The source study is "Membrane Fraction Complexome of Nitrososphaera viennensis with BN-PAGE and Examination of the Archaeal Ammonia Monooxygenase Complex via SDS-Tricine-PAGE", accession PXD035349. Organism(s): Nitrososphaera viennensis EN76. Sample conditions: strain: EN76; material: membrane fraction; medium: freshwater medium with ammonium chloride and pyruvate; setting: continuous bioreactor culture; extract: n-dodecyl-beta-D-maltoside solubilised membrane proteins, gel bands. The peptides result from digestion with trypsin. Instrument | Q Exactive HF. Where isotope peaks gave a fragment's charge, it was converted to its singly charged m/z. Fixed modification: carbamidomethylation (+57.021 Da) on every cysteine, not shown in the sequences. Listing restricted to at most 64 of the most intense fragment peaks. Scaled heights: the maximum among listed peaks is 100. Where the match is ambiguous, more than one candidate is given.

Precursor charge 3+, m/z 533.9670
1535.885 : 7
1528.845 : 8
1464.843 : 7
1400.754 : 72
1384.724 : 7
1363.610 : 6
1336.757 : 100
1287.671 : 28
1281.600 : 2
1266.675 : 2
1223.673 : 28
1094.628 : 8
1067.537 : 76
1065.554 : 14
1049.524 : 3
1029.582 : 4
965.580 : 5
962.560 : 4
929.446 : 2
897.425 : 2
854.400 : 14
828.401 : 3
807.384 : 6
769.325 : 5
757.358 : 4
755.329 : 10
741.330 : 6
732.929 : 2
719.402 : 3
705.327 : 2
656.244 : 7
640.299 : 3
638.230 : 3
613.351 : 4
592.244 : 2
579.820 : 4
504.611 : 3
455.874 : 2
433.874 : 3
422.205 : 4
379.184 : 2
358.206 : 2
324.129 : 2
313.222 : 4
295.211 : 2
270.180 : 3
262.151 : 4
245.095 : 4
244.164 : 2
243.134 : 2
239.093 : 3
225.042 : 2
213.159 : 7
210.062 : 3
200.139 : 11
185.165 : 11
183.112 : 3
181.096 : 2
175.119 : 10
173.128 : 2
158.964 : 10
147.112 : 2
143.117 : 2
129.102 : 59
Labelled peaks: y1 (175.119), b2-NH3 (183.112), b2 (200.139), b3-H2O (295.211), b3 (313.222), y9++ (579.820), y8 (1029.582), y9-CH4SO (1094.628), y10-CH4SO (1223.673), y10 (1287.671), y11-CH4SO (1336.757), y11 (1400.754), y12-CH4SO (1464.843), y12 (1528.845)
First choice: AKLEELM(ox)RPIVER
Match confidence: 0.98
Modified residues: oxidation on M7; Chemical formula: C69H122N20O21S; Intensity explained: 46%; Bonds covered: 6 of 12; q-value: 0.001; Neutral mass: 1598.879 Da